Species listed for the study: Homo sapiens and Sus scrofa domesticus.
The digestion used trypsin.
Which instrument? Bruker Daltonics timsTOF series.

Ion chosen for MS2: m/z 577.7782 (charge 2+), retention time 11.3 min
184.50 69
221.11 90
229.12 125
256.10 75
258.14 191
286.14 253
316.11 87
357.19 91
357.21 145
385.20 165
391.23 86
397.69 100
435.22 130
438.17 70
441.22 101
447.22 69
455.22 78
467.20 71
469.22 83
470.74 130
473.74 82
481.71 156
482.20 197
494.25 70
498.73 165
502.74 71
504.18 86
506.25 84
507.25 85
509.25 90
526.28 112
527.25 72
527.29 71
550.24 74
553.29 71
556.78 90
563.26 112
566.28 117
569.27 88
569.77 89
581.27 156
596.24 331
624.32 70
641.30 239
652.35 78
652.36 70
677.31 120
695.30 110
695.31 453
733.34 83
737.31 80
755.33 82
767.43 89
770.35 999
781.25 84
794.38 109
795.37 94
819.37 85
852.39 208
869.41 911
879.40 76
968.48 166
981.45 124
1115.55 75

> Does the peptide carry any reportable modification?
No, none to report.

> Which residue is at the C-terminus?
Glycine, symbol G.

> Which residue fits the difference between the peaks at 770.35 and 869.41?
The gap amounts to 99.06; the matching residue is valine (V) at residue mass 99.07.

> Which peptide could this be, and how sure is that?
GEVVENTHNVG
Confidence: 99%

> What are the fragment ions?
- a3, 258.14
- b3, 286.14
- b4, 385.20
- int. NTHN, 467.20
- b9-18^2, 481.71
- y5-18, 509.25
- y5, 527.25
- y6, 641.30
- y7, 770.35
- y8-17, 852.39
- y8, 869.41
- y9, 968.48

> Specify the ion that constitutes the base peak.
Identity of m/z 770.35: y7 - the last 7 residues (ENTHNVG), charge 1+.